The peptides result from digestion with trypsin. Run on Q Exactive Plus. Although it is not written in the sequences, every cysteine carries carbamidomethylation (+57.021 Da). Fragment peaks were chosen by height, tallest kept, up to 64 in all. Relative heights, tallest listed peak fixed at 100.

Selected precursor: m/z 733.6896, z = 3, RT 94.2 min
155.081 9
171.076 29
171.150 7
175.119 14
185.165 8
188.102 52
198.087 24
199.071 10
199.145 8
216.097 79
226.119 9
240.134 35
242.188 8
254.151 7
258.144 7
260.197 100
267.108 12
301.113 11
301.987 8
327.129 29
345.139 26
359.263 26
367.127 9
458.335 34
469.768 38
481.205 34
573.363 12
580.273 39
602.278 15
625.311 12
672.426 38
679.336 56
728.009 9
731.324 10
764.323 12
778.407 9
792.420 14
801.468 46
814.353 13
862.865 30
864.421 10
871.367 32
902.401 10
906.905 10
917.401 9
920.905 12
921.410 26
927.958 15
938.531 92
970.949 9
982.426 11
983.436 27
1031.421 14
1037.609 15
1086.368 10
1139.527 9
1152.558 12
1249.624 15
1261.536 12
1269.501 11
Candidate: NTEKEEGNEMVHEVDVVIK - 0.99
Chemical formula: C92H151N25O35S
Error: -2.5 ppm
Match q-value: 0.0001
Ions assigned: 171.150 [VV-CO internal], 188.102 [a2], 198.087 [b2-H2O], 199.071 [b2-NH3], 199.145 [VV internal], 216.097 [b2], 240.134 [EK-H2O internal], 242.188 [y2-H2O], 258.144 [EK internal], 260.197 [y2], 267.108 [HE internal], 301.113 [EGN internal], 327.129 [b3-H2O], 345.139 [b3], 359.263 [y3], 458.335 [y4], 469.768 [y8++], 481.205 [HEVD internal], 573.363 [y5], 602.278 [b5], 672.426 [y6], 728.009 [precursor-NH3+++], 731.324 [b6], 764.323 [b13++], 801.468 [y7], 862.865 [b15-NH3++], 871.367 [b15++], 902.401 [b8], 920.905 [b16++], 921.410 [b16++ 13C], 927.958 [y16++], 938.531 [y8], 1031.421 [b9], 1037.609 [y9], 1261.536 [b11]